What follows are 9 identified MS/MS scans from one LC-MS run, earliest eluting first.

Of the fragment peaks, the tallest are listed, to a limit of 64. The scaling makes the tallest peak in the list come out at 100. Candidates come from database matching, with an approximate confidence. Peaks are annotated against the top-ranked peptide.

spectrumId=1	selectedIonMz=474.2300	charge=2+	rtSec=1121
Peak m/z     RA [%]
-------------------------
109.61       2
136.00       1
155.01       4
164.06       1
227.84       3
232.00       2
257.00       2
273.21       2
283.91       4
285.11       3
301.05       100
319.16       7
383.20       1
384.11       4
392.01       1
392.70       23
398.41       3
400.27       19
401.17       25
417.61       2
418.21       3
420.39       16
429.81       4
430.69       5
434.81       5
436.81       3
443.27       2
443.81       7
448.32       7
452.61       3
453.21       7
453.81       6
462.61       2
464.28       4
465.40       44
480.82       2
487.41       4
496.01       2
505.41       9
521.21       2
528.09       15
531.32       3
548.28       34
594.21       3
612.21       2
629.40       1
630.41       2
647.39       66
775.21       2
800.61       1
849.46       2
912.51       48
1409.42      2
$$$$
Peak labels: 301.05 -> b2, 647.39 -> y6, 465.40 -> p-H2O 2+, 548.28 -> y5, 392.70 -> y7 2+, 400.27 -> b3, 420.39 -> y4, 528.09 -> b4, 319.16 -> y3, 531.32 -> y5-NH3
ID: YHVQTSGR [0.99]
Monoisotopic mass: 946.4621 Da; Share of listed intensity explained: 62%; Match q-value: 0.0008

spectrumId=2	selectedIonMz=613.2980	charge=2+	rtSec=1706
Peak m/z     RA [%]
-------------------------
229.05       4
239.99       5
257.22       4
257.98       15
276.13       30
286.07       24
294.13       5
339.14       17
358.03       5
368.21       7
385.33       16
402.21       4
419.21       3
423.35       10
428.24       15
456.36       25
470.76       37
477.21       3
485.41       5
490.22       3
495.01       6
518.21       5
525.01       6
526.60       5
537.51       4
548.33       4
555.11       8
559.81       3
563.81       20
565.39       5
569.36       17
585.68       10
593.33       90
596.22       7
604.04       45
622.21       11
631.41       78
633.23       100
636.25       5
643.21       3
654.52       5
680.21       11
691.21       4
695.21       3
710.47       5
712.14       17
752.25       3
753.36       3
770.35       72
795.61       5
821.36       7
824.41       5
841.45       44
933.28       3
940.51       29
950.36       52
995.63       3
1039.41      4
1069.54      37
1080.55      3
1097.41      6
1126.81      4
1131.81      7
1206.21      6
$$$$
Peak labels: 633.23 -> y5, 593.33 -> b6, 770.35 -> y6, 950.36 -> b9, 604.04 -> p-H2O 2+, 841.45 -> y7, 1069.54 -> y9, 470.76 -> y8 2+, 276.13 -> y2, 940.51 -> y8, 456.36 -> b5, 286.07 -> b3, 563.81 -> y10 2+, 385.33 -> b4, 428.24 -> a5, 257.98 -> a3 or y2-H2O, 821.36 -> b8, 824.41 -> y7-NH3, 518.21 -> y4-H2O, 565.39 -> a6, 752.25 -> y6-H2O
ID: VGEVAHPMEEK [0.99]
Monoisotopic mass: 1224.5809 Da; Share of listed intensity explained: 67%; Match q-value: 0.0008

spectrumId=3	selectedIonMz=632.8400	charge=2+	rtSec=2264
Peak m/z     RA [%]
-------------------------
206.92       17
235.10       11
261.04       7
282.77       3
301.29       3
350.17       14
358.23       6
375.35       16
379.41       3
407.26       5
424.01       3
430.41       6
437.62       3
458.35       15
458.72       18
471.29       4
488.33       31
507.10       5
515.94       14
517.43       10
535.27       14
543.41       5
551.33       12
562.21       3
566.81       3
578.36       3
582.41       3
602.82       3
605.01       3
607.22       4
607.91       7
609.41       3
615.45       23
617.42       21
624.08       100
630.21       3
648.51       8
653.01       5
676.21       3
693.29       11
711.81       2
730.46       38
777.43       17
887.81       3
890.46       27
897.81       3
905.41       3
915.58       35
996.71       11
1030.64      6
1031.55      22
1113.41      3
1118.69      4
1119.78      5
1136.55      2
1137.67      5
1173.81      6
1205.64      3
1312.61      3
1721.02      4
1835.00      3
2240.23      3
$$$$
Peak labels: 624.08 -> p-H2O 2+, 730.46 -> y6, 915.58 -> y8, 488.33 -> y4, 890.46 -> b8, 617.42 -> y5, 458.72 -> y8 2+, 777.43 -> b7, 375.35 -> y3, 515.94 -> y9 2+, 350.17 -> b3, 535.27 -> b5, 551.33 -> y10 2+, 235.10 -> b2, 517.43 -> b5-H2O, 648.51 -> b6, 1030.64 -> y9, 358.23 -> y3-NH3, 407.26 -> b4, 471.29 -> y4-NH3, 1118.69 -> b10
ID: YADGKLEINNK [0.99]
Monoisotopic mass: 1263.6459 Da; Share of listed intensity explained: 64%; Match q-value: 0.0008

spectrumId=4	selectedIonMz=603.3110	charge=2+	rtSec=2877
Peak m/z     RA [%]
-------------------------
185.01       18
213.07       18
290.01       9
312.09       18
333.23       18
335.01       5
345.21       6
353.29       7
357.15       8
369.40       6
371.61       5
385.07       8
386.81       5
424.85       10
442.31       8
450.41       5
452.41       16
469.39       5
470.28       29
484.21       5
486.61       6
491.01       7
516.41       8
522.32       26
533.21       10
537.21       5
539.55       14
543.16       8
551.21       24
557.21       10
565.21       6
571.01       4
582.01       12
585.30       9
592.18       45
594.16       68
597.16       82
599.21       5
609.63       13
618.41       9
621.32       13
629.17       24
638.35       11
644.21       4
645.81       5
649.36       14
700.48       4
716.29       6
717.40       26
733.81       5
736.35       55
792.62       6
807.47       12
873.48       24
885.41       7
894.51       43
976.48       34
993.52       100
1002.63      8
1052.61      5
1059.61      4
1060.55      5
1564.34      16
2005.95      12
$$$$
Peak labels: 993.52 -> y10, 594.16 -> p-H2O 2+, 736.35 -> y7, 894.51 -> y9, 976.48 -> y10-NH3, 470.28 -> b5, 717.40 -> b7, 873.48 -> b9, 333.23 -> y3, 312.09 -> b3, 213.07 -> b2, 452.41 -> b5-H2O, 649.36 -> y6, 807.47 -> y8, 1002.63 -> b10, 442.31 -> a5, 1059.61 -> b11
ID: VIVSASC[+57.0215]GVEGK [0.99]
Monoisotopic mass: 1204.6122 Da; Share of listed intensity explained: 48%; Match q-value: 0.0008

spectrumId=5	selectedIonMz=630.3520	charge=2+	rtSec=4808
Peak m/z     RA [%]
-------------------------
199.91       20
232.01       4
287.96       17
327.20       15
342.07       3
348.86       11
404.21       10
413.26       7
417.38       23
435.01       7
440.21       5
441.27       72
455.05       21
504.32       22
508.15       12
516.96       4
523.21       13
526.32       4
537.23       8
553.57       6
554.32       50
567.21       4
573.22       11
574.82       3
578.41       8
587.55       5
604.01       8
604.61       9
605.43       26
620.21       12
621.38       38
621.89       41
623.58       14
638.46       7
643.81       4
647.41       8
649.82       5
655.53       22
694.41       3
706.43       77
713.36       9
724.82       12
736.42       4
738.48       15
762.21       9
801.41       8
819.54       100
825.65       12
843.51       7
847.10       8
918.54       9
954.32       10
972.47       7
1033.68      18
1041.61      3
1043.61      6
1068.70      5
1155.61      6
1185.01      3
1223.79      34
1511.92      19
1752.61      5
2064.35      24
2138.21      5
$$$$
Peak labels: 819.54 -> y7, 706.43 -> y6, 441.27 -> b4, 554.32 -> b5, 621.38 -> p-H2O 2+, 605.43 -> y5, 417.38 -> y3, 655.53 -> b6, 504.32 -> y4, 287.96 -> y2, 738.48 -> b7-H2O, 825.65 -> b8-H2O, 573.22 -> y10 2+, 918.54 -> y8, 537.23 -> b5-NH3, 801.41 -> y7-H2O, 972.47 -> b9, 843.51 -> b8, 413.26 -> a4, 638.46 -> b6-NH3, 1068.70 -> b10-NH3, 587.55 -> y5-H2O, 516.96 -> y9 2+, 526.32 -> a5, 342.07 -> b3
ID: NINVITTSEIR [0.99]
Monoisotopic mass: 1258.6881 Da; Share of listed intensity explained: 57%; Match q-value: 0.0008

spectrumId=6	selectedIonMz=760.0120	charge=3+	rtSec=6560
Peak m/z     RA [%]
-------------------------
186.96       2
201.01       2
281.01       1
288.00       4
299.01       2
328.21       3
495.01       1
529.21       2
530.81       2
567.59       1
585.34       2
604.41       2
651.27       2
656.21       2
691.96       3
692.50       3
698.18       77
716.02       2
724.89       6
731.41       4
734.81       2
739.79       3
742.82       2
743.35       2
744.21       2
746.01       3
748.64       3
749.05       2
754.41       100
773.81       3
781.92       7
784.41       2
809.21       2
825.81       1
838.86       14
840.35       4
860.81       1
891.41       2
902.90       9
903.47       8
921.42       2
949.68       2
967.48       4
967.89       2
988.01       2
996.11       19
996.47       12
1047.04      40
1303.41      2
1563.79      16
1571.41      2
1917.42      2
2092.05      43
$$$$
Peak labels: 754.41 -> p-H2O 3+, 698.18 -> y19 3+, 2092.05 -> y19, 996.11 -> y18 2+, 838.86 -> y15 2+, 902.90 -> y16 2+, 781.92 -> y14 2+, 967.48 -> y17 2+, 288.00 -> b3, 529.21 -> y10 2+, 585.34 -> b6-H2O, 651.27 -> y12 2+
ID: SVTGEEINFEDLGGAMTHNEK [0.90]
Monoisotopic mass: 2277.0219 Da; Share of listed intensity explained: 64%; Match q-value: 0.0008

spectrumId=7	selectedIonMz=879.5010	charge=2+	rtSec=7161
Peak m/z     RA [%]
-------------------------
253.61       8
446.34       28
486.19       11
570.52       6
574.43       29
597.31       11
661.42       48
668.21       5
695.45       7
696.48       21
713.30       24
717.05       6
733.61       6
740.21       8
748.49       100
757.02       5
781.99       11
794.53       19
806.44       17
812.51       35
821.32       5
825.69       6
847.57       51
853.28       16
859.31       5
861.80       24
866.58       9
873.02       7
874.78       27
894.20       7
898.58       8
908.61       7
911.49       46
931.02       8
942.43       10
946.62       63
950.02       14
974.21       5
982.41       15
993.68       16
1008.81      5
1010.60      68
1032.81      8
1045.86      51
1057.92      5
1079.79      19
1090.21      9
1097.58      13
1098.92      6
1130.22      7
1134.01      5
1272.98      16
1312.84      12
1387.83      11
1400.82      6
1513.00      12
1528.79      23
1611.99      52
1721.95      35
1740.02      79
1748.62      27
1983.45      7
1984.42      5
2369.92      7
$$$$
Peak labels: 748.49 -> y7, 1010.60 -> b10, 946.62 -> y9, 1611.99 -> b16, 1045.86 -> y10, 847.57 -> y8, 661.42 -> y6, 911.49 -> b9, 812.51 -> b8, 574.43 -> y5, 446.34 -> y4, 713.30 -> b7, 696.48 -> b7-NH3, 794.53 -> b8-H2O, 1079.79 -> b11-H2O, 993.68 -> b10-NH3, 1272.98 -> y12, 1097.58 -> b11, 1312.84 -> b13, 1513.00 -> b15, 486.19 -> b5, 1387.83 -> y13, 597.31 -> b6-NH3, 695.45 -> b7-H2O
ID: ITGVDQVVVVSSQSLVK [0.99]
Monoisotopic mass: 1756.9935 Da; Share of listed intensity explained: 62%; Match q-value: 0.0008

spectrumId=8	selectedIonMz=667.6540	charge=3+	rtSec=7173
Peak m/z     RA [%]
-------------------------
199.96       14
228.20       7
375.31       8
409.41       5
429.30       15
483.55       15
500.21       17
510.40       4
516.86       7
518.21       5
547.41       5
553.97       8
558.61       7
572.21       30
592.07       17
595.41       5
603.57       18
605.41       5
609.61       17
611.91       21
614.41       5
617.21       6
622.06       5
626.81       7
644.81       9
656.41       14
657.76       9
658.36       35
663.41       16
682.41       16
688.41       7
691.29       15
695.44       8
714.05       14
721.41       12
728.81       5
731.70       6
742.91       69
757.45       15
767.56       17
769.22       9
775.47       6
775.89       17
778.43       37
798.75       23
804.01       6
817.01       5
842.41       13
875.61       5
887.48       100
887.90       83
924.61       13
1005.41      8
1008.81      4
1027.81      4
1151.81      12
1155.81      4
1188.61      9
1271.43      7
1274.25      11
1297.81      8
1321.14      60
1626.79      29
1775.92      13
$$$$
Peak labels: 887.48 -> y17 2+, 742.91 -> y14 2+, 778.43 -> y15 2+, 1626.79 -> y16, 592.07 -> y17 3+, 500.21 -> b5-NH3, 775.89 -> b15-H2O 2+, 483.55 -> y9 2+, 429.30 -> b4-NH3, 199.96 -> a2, 375.31 -> b3, 553.97 -> b11 2+, 228.20 -> b2, 518.21 -> b10 2+
ID: NIFAAGDC[+57.0215]ADALHLVTGQK [0.90]
Monoisotopic mass: 1999.9786 Da; Share of listed intensity explained: 35%; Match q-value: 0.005

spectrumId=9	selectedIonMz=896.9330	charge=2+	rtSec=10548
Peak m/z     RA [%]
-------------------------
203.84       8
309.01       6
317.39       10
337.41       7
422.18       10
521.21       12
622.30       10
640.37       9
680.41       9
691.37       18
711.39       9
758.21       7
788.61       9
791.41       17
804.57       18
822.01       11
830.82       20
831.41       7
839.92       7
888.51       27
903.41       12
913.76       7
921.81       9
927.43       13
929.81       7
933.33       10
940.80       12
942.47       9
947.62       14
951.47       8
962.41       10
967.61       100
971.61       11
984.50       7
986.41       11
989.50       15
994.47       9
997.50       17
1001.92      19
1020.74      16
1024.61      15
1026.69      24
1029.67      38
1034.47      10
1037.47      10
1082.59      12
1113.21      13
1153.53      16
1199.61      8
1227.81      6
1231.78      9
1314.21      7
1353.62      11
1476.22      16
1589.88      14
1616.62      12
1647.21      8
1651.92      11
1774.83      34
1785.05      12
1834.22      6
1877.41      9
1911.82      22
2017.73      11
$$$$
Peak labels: 967.61 -> y8, 804.57 -> y7, 691.37 -> y6, 791.41 -> y14 2+, 1153.53 -> y10, 989.50 -> b9, 1589.88 -> b14, 1082.59 -> y9, 1353.62 -> y12, 971.61 -> b9-H2O, 622.30 -> b6-H2O, 422.18 -> b4-H2O, 317.39 -> y3, 711.39 -> b7, 640.37 -> b6, 1199.61 -> b11-NH3, 839.92 -> y15 2+, 309.01 -> b3-H2O
ID: NPDLSIADYLNEMIGK [0.99]
Monoisotopic mass: 1791.8713 Da; Share of listed intensity explained: 34%; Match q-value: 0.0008

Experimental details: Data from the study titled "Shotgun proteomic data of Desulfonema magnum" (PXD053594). This sample is of Desulfonema magnum str. Montpellier origin. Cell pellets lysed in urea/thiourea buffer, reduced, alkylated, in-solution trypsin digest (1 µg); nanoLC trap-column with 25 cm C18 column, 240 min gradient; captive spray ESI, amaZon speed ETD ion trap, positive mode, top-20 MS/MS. The sample: material: cells; medium: butyrate; extract: whole-cell lysate, in-solution tryptic digest (shotgun). Digestion: trypsin. The measurements were made on Bruker Daltonics amaZon series. MS2 resolution: low (0.5 m/z tolerance).